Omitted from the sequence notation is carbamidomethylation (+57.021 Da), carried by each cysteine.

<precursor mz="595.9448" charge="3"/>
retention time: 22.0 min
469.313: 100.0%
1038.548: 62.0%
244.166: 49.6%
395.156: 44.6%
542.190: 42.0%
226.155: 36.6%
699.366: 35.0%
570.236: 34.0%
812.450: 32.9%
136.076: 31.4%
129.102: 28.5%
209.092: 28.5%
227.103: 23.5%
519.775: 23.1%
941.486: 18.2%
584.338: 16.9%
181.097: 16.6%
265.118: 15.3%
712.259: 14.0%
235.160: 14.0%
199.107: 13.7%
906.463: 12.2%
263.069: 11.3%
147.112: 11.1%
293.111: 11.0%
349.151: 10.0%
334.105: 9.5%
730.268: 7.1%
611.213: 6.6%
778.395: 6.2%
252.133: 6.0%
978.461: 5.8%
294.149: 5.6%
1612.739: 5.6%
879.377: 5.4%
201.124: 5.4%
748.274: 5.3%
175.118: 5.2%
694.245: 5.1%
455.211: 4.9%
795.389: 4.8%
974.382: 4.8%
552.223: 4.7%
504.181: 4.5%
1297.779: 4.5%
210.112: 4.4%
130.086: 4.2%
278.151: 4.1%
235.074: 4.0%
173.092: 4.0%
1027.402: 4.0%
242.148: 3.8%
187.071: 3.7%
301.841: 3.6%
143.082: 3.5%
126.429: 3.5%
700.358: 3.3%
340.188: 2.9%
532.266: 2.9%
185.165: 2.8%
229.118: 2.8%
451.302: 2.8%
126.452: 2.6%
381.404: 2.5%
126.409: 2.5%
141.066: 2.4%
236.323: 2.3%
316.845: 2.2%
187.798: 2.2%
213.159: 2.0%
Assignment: EPADM(+15.99)STPELDDPKPK, 99%
Elemental formula: C75H120N18O30S
Error: -0.7 ppm
Explained intensity: 74%
Bond coverage: 9 of 15
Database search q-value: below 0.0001
Source protein: Histone-binding protein RBBP4-like N-terminal domain-containing protein (SMACR_06531, A0A8S8ZW92)
Location: 427-442
Species: Sordaria macrospora
Stretches of unproven order: E1-P2, A3-T7, P13-K14
Ion assignments: {"y1-H2O": 129.102, "y1-NH3": 130.086, "y1": 147.112, "int(AD)": 187.071, "a2": 199.107, "int(LD-CO)": 201.124, "b2-H2O": 209.092, "y2-H2O": 226.155, "b2": 227.103, "int(LD)": 229.118, "int(M(+15.99)S)": 235.074, "y4 2+": 235.160, "y2": 244.166, "int(DM(+15.99))": 263.069, "int(ADM(+15.99))": 334.105, "int(PEL)": 340.188, "b4-H2O": 395.156, "y4-H2O": 451.302, "int(PELD)": 455.211, "y4": 469.313, "y9 2+": 519.775, "b5-H2O": 542.190, "int(PELDD)": 570.236, "y5": 584.338, "y6": 699.366, "b7-H2O": 730.268, "b7": 748.274, "y7": 812.450, "y8": 941.486, "b9": 974.382, "y9": 1038.548}

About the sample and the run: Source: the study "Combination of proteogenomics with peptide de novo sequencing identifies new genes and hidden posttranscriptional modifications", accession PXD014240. Species of origin: Sordaria macrospora. Recorded for this sample: strain: R19027 (wild type); genotype: wild type; genome: PRJNA391581; material: mycelium; time: 7 days; medium: BMM liquid medium; method: trypsin digestion, pH 8. For digestion, trypsin was used.